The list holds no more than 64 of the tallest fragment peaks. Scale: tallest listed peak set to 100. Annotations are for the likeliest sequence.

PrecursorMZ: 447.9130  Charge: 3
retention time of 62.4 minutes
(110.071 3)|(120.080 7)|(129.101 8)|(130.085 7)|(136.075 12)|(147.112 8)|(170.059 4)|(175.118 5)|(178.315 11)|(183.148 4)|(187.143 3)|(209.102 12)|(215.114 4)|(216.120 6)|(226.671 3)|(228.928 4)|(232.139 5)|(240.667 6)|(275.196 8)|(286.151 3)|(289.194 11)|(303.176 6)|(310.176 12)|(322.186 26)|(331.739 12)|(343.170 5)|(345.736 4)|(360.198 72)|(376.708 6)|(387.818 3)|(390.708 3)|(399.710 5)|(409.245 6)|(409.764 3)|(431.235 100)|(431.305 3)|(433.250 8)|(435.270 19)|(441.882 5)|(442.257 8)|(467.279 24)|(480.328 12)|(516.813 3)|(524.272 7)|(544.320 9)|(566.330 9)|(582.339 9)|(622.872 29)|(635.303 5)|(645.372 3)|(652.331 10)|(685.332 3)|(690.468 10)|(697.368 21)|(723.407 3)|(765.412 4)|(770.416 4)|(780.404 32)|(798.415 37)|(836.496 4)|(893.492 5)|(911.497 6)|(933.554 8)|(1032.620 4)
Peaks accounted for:
mz,ion
175.12,y1 +R
232.14,y2 +G
303.18,y3 +A
360.20,y4 +G
431.24,y5 +A
216.12,y5^2+
544.32,y6 +L
645.37,y7 +T
209.10,b2 +AH
322.19,b3 +L
435.27,b4 +I
582.34,b5 +F
697.37,b6 +D
798.42,b7 +T
399.71,b7^2+
911.50,b8 +L
215.11,y2-NH3
286.15,y3-NH3
343.17,y4-NH3
780.40,b7-H2O
390.71,b7-H2O^2+
893.49,b8-H2O
770.42,a7
110.07,immonium H
120.08,immonium F
ID: AHLIFDTLAGAGR
Estimated probability: 0.99
Alternative assignments: -
Modified residues: none; Calculated mass: 1340.7201 Da; Share of listed intensity explained: 58%; Cleavages seen: 11 of 12; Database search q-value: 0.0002; Observed mass: 1340.717 Da; Order not fixed by the main ion series: A1-H2

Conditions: Species listed for the study: Yarrowia lipolytica and Rhodotorula toruloides. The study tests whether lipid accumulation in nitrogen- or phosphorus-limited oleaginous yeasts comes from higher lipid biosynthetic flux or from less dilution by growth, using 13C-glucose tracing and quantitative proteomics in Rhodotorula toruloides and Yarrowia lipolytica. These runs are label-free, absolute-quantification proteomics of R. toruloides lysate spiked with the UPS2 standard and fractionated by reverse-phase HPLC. Experimental condition: strain: IFO0880; material: cells; method: label-free data-dependent acquisition, Orbitrap Fusion Lumos. The proteins were cleaved with trypsin. The spectra were recorded with HCD fragmentation.